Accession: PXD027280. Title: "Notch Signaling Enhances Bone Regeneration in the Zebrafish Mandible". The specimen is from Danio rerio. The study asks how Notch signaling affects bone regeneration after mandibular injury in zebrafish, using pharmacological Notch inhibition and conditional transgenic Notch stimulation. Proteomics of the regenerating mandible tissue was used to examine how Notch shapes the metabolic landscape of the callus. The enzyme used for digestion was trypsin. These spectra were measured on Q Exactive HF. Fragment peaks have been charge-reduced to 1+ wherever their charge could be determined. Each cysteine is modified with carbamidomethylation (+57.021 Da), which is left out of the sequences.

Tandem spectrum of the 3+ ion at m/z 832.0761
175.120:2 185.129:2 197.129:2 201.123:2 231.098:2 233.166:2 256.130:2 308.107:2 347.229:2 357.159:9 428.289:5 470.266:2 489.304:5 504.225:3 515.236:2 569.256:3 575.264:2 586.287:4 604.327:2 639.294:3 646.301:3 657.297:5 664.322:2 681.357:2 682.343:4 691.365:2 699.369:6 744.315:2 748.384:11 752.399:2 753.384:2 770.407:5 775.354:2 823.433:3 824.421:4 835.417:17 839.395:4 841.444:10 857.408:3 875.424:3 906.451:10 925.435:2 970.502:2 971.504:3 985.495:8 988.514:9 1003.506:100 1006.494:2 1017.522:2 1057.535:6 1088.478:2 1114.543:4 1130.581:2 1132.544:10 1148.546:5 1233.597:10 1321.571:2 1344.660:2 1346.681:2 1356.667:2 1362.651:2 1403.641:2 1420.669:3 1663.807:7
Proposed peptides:
#1 LATGENIAAFCLTEPASGSDAASIK, 0.99
Calculated monoisotopic mass: 2493.2057 Da; Precursor mass error: +0.3 ppm; Share of listed intensity explained: 74%; Backbone bonds with an ion: 17 of 24; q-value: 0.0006; From protein: Very long-chain specific acyl-CoA dehydrogenase, mitochondrial (acadvl, A0AB32TU96); Protein positions: 210-234; Measured neutral mass: 2493.206 Da; Order taken from the database: L1-A2, T3-N6, S23-K25
Peak annotations:
- y11, 1003.506
- y9, 835.417
- y8, 748.384
- y13, 1233.597
- y12, 1132.544
- y10, 906.451
- b9, 841.444
- b10, 988.514
- y11-H2O, 985.495
- b7, 699.369
- b11, 1148.546
- b8, 770.407
- y5, 489.304
- b7-NH3, 682.343
- b6, 586.287
- b9-NH3, 824.421
- y12-H2O, 1114.543
- b6-NH3, 569.256
- b9-H2O, 823.433
- b8-NH3, 753.384
- b7-H2O, 681.357
- b2, 185.129
- y7, 691.365
- y14, 1346.681
- int. FC, 308.107
- y4-NH3(2+), 201.123
- b10-H2O, 970.502
- b8-H2O, 752.399
- y3, 347.229
- b13-H2O, 1344.660
- int. TE, 231.098
- y6, 604.327
- int. PAS, 256.130